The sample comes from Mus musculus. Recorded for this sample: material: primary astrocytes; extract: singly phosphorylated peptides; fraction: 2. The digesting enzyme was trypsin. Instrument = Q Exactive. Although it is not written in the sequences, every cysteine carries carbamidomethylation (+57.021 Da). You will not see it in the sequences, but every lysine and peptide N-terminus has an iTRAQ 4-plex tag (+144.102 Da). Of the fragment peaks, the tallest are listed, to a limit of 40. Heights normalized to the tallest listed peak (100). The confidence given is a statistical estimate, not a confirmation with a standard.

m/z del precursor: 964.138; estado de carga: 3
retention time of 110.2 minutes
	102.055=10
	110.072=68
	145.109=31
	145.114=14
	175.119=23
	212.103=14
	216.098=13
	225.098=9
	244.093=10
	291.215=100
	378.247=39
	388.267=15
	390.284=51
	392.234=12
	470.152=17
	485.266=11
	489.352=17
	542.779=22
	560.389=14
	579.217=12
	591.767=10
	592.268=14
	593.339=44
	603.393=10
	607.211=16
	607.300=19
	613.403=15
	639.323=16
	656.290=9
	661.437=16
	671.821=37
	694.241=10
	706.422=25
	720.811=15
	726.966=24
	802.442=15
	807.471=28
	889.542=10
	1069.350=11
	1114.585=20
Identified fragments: 291.22: y1, 378.25: y2, 593.34: y4, 706.42: y5, 807.47: y6, 591.77: b9++, 656.29: b10++, 720.81: b11++, 392.23: b6-H3PO4++, 485.27: b8-H3PO4++, 542.78: b9-H3PO4++, 607.30: b10-H3PO4++, 671.82: b11-H3PO4++, 216.10: int. TN, 102.06: imm E, 145.11: cleaved tag, 592.27: b9++ isotope
Ranking:
- VLSRNS[Phospho]ADDEELTNDSLTLSQSK: 0.50
- VLS[Phospho]RNSADDEELTNDSLTLSQSK: 0.40
Same sequence; the site is what is uncertain.
Protein match: PHD finger protein 14 (Phf14, Q9D4H9)
Location: 268-290
Species: Mus musculus
Observed mass: 2889.392 Da